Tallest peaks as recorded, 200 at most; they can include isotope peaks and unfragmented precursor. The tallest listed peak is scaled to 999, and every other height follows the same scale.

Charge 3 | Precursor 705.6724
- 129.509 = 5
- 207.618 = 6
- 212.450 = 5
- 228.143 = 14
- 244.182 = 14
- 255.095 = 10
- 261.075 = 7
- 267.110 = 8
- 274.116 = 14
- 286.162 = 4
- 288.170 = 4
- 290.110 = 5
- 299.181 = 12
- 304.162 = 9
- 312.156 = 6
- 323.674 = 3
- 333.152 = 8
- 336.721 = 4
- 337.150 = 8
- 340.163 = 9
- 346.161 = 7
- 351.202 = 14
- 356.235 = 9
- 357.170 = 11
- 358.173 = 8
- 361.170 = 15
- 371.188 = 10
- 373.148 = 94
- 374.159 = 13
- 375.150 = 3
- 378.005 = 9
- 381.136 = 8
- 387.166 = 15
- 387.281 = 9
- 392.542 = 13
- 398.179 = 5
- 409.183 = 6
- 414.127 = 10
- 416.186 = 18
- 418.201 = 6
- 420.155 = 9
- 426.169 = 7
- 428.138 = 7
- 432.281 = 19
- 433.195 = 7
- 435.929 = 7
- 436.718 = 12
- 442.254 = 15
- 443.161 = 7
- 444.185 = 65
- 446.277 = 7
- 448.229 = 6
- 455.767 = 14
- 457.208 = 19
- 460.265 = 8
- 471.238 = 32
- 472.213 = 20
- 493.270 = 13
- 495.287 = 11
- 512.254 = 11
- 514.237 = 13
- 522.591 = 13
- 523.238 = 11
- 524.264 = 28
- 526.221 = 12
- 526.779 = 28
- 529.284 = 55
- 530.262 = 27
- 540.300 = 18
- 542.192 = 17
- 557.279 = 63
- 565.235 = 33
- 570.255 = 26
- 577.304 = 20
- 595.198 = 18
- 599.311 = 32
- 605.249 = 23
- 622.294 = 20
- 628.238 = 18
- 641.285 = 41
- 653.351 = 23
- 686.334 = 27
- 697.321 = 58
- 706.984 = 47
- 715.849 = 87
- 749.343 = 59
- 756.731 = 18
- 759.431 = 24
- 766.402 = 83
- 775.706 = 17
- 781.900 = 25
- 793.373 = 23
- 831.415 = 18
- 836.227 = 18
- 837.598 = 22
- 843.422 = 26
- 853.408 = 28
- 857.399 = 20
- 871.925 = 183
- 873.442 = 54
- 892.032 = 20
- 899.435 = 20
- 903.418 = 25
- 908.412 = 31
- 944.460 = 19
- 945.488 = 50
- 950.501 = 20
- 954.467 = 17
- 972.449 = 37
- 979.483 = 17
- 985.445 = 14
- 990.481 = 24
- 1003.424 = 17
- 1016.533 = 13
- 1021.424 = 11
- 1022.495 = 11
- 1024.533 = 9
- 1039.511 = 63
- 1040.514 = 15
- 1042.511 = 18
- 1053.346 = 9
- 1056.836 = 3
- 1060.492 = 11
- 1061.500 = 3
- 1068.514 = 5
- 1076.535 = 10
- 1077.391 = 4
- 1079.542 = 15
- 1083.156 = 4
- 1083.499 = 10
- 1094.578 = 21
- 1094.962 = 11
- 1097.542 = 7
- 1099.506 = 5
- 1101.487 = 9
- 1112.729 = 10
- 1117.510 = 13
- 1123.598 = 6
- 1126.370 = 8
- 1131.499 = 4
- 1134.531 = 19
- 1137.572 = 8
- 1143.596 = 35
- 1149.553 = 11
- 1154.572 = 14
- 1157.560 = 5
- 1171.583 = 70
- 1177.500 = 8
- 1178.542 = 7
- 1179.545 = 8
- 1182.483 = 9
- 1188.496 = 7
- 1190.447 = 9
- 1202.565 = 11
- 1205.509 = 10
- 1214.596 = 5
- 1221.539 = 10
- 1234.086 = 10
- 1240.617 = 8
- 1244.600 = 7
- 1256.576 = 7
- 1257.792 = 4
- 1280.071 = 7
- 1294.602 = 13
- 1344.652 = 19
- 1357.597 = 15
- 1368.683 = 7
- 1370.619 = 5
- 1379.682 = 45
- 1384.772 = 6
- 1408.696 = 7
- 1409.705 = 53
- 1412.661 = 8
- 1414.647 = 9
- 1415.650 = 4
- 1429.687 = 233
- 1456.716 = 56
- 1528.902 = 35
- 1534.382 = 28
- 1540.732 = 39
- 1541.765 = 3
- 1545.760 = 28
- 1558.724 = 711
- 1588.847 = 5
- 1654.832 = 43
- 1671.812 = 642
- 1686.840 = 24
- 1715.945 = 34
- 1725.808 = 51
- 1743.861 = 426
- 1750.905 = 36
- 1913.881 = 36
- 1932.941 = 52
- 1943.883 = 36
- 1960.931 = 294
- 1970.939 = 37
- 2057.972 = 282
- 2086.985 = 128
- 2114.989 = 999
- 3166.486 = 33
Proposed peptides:
1. GPW[+31.9898]ALEEESLVGREPEER - low
Measured neutral mass: 2113.995 Da
Explained peaks: 304.162 [y2], 433.195 [y3], 530.262 [y4], 436.718 [y7(2+)], 1171.583 [y10], 1429.687 [y12], 1558.724 [y13], 1671.812 [y14], 871.925 [y15(2+)], 1960.931 [y16], 2057.972 [y17], 373.148 [b3], 444.185 [b4], 557.279 [b5], 1456.716 [b13], 793.373 [b14(2+)], 512.254 [y4-18], 641.285 [y5-18], 954.467 [y8-17], 1154.572 [y10-17], 577.304 [y10-18(2+)], 1412.661 [y12-17], 1540.732 [y13-18], 1725.808 [y15-17], 1943.883 [y16-17], 972.449 [y16-17(2+)], 426.169 [b4-18], 2114.989 [precursor], 290.110 [internal-W[+31.9898]A], 387.166 [internal-PW[+31.9898]A]

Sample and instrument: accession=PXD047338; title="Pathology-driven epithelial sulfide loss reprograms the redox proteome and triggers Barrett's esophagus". Sample: Homo sapiens. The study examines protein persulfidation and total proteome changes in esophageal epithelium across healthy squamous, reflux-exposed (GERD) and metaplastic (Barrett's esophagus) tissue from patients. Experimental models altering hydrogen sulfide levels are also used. Conditions of this sample: material: esophageal biopsy. The protein sample was treated with trypsin for digestion. Measurements were performed with timsTOF Pro 2 as the instrument.